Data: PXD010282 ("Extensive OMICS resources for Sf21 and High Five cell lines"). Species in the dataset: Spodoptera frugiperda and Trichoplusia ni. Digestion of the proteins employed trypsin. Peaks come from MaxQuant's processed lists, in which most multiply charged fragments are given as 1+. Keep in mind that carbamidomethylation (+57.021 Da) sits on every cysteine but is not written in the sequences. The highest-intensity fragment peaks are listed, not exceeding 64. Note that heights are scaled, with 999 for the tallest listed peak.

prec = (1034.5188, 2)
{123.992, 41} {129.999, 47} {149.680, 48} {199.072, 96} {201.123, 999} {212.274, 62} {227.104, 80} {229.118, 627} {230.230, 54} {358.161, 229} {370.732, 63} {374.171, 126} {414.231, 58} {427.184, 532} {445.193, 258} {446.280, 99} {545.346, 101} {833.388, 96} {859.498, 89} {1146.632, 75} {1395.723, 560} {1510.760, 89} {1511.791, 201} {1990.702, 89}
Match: DIESIDPEFYNSLVWIK
Posterior probability: 0.99
Mass error: +1.4 ppm | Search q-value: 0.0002
Peak labels: {"201.12": "a2", "227.10": "internal PE", "229.12": "b2", "358.16": "b3", "374.17": "internal PEF", "427.18": "b4-H2O", "445.19": "b4", "446.28": "y3", "545.35": "y4", "859.50": "y7", "1395.72": "y11", "1510.76": "y12"}